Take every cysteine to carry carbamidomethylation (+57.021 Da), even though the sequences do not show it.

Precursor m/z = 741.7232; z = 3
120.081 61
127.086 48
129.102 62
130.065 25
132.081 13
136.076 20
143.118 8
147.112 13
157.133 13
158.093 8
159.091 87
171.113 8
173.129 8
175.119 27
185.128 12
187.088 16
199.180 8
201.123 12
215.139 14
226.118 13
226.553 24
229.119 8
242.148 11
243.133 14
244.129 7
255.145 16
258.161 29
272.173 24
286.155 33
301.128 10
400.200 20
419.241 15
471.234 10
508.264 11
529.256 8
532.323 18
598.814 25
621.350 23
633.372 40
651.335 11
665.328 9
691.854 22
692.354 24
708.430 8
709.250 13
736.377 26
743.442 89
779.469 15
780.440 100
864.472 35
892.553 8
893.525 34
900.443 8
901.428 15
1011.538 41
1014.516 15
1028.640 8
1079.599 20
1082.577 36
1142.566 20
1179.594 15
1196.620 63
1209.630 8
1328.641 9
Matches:
- AAVAEKSDEIMDALATIFLSK 90%
PTMs: none | Monoisotopic mass: 2222.1504 Da | Protein match: Flagellar protein FliL (Ferpe_0037, H9U9K6) | Residues: 102-122 | Protein's organism: Fervidobacterium pennivorans | Observed mass: 2222.148 Da | Order taken from the database: A1-V3, A4-E9, M11-A13, T16-S20
Peak assignments: imm. F (120.081), y1-18 (129.102), y1 (147.112), b3 (242.148), y6 (708.430), y7 (779.469), y8 (892.553), b9 (901.428), b10 (1014.516)

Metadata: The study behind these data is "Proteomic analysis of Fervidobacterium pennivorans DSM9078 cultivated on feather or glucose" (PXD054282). Organism of origin: Fervidobacterium pennivorans DSM 9078. Conditions of this sample: strain: DSM 9078; genome: CP003260. Protease used: trypsin. These spectra were measured on Orbitrap Exploris 480.